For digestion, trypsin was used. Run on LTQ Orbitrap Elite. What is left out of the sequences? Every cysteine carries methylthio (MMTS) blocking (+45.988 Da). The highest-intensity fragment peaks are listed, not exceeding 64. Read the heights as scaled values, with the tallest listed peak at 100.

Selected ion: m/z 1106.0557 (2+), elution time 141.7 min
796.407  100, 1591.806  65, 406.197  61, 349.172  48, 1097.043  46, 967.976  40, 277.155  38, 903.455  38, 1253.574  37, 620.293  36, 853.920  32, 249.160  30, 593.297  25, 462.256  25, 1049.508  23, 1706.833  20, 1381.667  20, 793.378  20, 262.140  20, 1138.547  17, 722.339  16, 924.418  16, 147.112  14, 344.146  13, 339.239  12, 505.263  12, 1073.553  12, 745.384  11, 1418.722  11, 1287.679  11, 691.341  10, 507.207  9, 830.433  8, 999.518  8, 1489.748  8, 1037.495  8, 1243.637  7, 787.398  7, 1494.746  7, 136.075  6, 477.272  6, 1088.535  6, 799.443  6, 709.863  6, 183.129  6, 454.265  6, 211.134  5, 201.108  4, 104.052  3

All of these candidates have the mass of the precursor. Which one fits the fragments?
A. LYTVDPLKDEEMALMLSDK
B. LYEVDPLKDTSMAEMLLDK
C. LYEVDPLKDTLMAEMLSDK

(C)
Matched b and y ions: 10 for A, 21 for B and 32 for C.

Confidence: probable
Annotation:
104.052	Imm-M
136.075	Imm-Y
147.112	y1
249.160	a2
262.140	y2
277.155	b2
339.239	internal PLK
344.146	internal EVD
349.172	y3
406.197	b3
454.265	internal DPLK
462.256	y4
477.272	a4
505.263	b4
507.207	internal YEVD
593.297	y5
620.293	b5
691.341	y12 2+
709.863	b12 2+
722.339	y6
745.384	b13 2+
787.398	y14-H2O 2+
793.378	y7
796.407	y14 2+
830.433	b7
853.920	y15 2+
903.455	y16 2+
924.418	y8
967.976	y17 2+
1037.495	y9
1049.508	y18 2+
1073.553	b9
1097.043	p-H2O 2+
1138.547	y10
1253.574	y11
1287.679	b11
1381.667	y12
1418.722	b12
1489.748	b13
1494.746	y13
1591.806	y14
1706.833	y15